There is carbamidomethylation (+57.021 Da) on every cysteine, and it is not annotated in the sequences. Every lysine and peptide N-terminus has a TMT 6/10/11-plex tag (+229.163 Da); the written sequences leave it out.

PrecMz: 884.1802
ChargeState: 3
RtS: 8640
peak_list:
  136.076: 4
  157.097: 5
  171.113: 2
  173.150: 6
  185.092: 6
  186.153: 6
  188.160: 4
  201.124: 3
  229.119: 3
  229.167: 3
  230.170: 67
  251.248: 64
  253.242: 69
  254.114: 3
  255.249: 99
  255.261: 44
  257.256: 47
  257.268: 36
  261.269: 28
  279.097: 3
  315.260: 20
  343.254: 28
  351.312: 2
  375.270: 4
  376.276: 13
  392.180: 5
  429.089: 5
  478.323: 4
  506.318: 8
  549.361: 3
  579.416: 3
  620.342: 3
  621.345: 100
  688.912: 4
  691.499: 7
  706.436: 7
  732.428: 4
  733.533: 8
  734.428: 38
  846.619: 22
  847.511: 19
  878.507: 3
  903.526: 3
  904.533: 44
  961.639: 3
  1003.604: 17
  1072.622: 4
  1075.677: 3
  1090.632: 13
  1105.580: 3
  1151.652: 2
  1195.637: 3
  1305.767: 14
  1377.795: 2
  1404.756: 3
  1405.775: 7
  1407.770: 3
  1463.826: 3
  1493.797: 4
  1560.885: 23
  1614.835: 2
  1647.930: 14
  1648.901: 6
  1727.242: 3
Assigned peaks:
  376.276 y1+ +K
  733.533 y2+ +K
  846.619 y3+ +L
  961.639 y4+ +D
  1075.677 y5+ +N
  1305.767 y7+ +TE
  688.912 y8++ +A
  732.428 y9++ +S
  1560.885 y10+ +P
  1647.930 y11+ +S
  343.254 b1+ +L
  506.318 b2+ +Y
  621.345 b3+ +D
  734.428 b4+ +I
  847.511 b5+ +L
  904.533 b6+ +G
  1003.604 b7+ +V
  1090.632 b8+ +S
  1072.622 b8-H2O+
  315.260 a1+
  478.323 a2+
  706.436 a4+
  878.507 parent-NH3+++
  157.097 int. GV
  171.113 int. LG
  185.092 int. SP
  201.124 int. DI-CO
  229.119 int. DI
  279.097 int. YD
  392.180 int. YDI
  136.076 imm Y
  230.170 cleaved tag
Likeliest peptide: LYDILGVSPSATENDLKK
ID confidence: 99%
Modifications: only the fixed ones | Formula: C111[13C]12H203N24[15N]3O36 | Error: -0.4 ppm | Explained intensity: 51% | Bond coverage: 16 of 17 | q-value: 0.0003 | From protein: DnaJ homolog subfamily A member 2 (DNAJA2, A0A3Q2C745) | Residues: 9-26

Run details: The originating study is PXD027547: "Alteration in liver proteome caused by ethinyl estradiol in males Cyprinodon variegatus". The origin of the sample is Cyprinodon variegatus. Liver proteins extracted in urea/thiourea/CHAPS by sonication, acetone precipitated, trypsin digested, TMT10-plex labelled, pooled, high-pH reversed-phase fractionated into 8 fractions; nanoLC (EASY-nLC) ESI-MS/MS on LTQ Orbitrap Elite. Experimental condition: run type: fraction series; material: liver; sex: male; TMT mix: 5 ethinyl estradiol 100 ng/L pools and 5 solvent control (DMSO) pools; time: 7 days exposure. Peptides were produced with trypsin as the protease. Data acquired on LTQ Orbitrap Elite.